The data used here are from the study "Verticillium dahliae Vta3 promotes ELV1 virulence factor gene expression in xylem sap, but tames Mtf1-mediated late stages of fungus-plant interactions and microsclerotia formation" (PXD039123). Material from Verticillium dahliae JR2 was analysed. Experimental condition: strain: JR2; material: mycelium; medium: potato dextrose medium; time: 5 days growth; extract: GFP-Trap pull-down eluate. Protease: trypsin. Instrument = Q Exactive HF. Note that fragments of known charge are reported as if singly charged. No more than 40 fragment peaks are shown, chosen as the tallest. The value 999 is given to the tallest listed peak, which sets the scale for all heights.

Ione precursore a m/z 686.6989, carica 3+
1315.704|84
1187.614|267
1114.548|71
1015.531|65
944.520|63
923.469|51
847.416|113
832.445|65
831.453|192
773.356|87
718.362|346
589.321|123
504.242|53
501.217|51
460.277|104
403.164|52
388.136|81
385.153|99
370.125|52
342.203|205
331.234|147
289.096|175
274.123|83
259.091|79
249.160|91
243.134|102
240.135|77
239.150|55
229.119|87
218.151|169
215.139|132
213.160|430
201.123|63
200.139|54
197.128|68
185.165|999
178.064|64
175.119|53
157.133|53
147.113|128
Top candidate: IVEIC[+57.0215]QKGDALIEEELAK
Confidence: very high, 99%
Modifications: carbamidomethylation on C5; Matched intensity: 84%; Bonds covered: 12 of 17; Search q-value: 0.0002; Neutral mass: 2057.075 Da
Fragment matches:
mz,ion
147.113,y1
185.165,a2
200.139,y2-18
201.123,y2-17
213.160,b2
215.139,internal EI-28
218.151,y2
229.119,internal VE
243.134,internal EI
259.091,internal EE
274.123,internal IC[+57.0215]
289.096,internal C[+57.0215]Q
331.234,y3
342.203,b3
370.125,internal EEE-18
385.153,internal EIC[+57.0215]-18
388.136,internal EEE
403.164,internal EIC[+57.0215]
460.277,y4
501.217,internal IEEE
589.321,y5
718.362,y6
831.453,y7
923.469,y16^2
944.520,y8
1114.548,b10
1187.614,y11
1315.704,y12